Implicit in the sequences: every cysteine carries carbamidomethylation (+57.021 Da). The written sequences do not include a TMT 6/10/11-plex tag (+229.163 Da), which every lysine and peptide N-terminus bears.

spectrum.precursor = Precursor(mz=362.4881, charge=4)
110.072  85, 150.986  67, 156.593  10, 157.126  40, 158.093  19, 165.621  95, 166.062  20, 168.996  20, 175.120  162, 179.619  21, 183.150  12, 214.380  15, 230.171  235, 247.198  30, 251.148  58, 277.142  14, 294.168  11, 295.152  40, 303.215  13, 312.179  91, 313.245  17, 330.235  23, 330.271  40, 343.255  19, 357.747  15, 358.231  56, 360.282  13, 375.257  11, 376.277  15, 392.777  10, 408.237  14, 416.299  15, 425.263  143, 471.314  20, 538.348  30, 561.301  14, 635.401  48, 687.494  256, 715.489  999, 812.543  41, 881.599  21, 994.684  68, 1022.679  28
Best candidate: QKPPIIHR
How sure: 99%
Calculated mass: 1445.9236 Da; Mass error: -0.2 ppm; Matched intensity: 79%; Backbone bonds with an ion: 7 of 7; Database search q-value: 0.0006; Protein match: Cyclin-G-associated kinase (GAK, O14976); Protein positions: 165-172; Taxon: Homo sapiens; Order taken from the database: none
Peak annotations: 110.072 = H immonium, 156.593 = y2^2, 158.093 = y1-NH3, 175.120 = y1, 230.171 = tag ion, 294.168 = y2-H2O, 295.152 = y2-NH3, 312.179 = y2, 330.235 = a1, 358.231 = b1, 408.237 = y3-NH3, 425.263 = y3, 538.348 = y4, 635.401 = y5, 687.494 = a2, 715.489 = b2, 812.543 = b3, 994.684 = a5, 1022.679 = b5

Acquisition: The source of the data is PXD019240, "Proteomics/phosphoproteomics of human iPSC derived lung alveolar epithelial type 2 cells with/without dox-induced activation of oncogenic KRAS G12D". Source species: Homo sapiens. Sample conditions: strain: iPSC line with NKX2-1 GFP and SFTPC tdTomato reporters; material: iPSC-derived alveolar epithelial type 2 cells; genotype: doxycycline-inducible KRAS G12D in AAVS1; extract: whole proteome; tmt mix: doxycycline vs vehicle. The peptides result from digestion with trypsin. Instrument = Q Exactive HF-X. Note that fragments of known charge are reported as if singly charged.